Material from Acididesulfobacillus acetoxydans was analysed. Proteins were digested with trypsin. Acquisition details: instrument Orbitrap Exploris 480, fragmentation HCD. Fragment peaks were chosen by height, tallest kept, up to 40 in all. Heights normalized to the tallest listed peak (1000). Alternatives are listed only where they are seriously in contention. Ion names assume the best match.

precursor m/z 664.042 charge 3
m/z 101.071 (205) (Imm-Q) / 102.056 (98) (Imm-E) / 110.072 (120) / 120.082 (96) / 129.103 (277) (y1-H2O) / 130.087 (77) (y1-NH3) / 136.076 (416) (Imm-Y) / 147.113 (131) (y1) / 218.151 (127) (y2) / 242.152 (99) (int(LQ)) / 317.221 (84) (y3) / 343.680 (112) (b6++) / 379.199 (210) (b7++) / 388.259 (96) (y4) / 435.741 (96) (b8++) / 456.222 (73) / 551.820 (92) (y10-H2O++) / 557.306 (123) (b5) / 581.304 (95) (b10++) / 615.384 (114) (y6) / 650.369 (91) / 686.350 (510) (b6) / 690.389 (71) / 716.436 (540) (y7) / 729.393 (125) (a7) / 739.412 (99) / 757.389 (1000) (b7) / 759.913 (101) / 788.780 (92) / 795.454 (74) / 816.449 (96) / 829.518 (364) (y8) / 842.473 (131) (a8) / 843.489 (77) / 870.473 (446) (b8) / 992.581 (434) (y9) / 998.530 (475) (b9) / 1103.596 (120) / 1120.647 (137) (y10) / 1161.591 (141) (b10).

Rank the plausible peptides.
RGETLEALQYLTNLAVAK
How sure: 0.99

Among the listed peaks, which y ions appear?
y1, y2, y3, y4, y6, y7, y8, y9 and y10.

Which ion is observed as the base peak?
The peak at m/z 757.389 comes from b7, that is, the first 7 residues (RGETLEA), charge 1+.

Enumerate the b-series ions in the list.
b5, b6, b7, b8, b9 and b10.